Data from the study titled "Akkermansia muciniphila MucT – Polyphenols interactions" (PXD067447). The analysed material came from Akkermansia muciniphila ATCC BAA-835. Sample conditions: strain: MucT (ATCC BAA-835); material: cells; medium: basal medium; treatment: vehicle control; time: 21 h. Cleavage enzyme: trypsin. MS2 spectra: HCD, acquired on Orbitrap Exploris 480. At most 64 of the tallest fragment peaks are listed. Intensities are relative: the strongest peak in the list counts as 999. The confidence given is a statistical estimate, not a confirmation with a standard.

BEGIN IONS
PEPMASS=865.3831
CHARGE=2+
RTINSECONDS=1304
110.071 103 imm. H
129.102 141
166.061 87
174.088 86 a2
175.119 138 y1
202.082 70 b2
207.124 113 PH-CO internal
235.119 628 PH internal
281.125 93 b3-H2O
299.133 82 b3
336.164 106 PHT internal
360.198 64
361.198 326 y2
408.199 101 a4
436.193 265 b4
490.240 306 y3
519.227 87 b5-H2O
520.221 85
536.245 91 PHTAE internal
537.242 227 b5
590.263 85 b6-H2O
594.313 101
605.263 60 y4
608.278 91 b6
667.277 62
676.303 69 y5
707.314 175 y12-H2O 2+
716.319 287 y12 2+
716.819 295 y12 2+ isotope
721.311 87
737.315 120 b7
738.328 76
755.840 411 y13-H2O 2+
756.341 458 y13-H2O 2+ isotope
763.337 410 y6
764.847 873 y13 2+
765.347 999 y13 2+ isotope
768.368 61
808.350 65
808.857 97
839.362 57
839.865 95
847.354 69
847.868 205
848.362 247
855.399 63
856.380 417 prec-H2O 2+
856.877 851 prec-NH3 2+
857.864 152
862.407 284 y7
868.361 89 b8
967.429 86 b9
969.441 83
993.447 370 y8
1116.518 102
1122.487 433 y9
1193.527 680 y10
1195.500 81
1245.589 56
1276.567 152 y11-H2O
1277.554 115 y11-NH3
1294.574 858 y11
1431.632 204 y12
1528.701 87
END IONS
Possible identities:
#1 NSPHTAEMVSADEWR	99%
Calculated monoisotopic mass: 1728.7526 Da; Precursor mass error: -0.5 ppm; Share of listed intensity explained: 84%; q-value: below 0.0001; Source protein: Glycine dehydrogenase (decarboxylating) (gcvP, B2UNH4); Location: 882-896; Taxon: Akkermansia muciniphila; Precursor neutral mass: 1728.752 Da; Order not shown by the fragments: N1-S2